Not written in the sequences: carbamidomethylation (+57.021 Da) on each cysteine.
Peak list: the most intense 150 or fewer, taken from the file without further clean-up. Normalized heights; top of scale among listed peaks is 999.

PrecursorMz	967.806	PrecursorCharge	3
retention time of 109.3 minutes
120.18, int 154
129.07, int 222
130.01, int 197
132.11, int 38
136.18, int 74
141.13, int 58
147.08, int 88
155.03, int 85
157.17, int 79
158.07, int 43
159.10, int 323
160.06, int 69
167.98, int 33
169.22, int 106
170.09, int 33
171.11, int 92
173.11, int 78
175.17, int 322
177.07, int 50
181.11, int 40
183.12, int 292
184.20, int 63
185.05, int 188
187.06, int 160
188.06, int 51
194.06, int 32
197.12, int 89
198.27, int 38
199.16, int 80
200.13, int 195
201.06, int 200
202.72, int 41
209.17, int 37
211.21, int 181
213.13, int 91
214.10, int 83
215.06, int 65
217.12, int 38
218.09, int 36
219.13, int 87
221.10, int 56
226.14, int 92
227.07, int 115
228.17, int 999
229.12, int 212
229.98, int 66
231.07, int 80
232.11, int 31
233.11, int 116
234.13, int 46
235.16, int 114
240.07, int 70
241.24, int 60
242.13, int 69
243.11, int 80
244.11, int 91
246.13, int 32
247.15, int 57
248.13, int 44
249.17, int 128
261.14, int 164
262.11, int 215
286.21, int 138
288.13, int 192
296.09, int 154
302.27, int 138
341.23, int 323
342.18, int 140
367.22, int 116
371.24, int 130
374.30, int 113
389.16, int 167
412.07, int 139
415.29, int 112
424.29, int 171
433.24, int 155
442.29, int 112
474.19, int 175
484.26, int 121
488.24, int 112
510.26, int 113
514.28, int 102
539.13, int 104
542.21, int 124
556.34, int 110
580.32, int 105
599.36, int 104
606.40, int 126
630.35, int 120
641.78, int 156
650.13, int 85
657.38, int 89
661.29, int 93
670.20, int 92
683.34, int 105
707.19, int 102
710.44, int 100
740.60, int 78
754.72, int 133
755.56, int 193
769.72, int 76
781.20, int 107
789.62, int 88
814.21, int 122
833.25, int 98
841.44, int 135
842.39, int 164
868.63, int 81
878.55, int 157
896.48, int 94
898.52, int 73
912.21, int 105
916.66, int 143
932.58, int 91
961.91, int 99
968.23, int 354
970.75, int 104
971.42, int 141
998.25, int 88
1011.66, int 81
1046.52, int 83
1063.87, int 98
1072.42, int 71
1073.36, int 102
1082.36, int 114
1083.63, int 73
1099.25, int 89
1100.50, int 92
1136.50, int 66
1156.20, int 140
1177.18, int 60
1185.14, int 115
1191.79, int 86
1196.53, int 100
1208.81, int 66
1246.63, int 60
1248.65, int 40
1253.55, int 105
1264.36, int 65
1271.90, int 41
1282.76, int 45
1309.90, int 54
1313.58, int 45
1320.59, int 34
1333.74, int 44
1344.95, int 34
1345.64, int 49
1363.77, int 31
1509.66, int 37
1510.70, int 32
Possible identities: {"LNLATFVTTWMDPEAEKLMAETFDK": "99%"}
Share of listed intensity explained: 21% | Cleavages seen: 9 of 24 | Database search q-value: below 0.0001 | Measured neutral mass: 2900.396 Da
Fragment matches: 120.18 (immonium F), 129.07 (y1-H2O), 147.08 (y1), 159.10 (immonium W), 200.13 (a2), 228.17 (b2), 244.11 (y2-H2O), 262.11 (y2), 341.23 (b3), 510.26 (y4), 710.44 (y6), 841.44 (y7), 842.39 (b8-H2O), 1082.36 (y9), 1196.53 (b21^2+), 1282.76 (y11), 1320.59 (b23^2+)

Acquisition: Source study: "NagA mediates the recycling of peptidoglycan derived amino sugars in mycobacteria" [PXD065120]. Biological source: Mycolicibacterium smegmatis. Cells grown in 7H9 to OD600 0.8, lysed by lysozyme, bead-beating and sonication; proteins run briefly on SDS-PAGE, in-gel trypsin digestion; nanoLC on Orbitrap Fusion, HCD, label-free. Sample conditions: material: whole cells; medium: Middlebrook 7H9; time: mid-exponential phase (OD600 0.8); genotype: wild type. Peptides were generated by digestion with trypsin. Data were collected on Orbitrap Fusion. Fragments were measured at unit resolution, so match them within 0.5 m/z.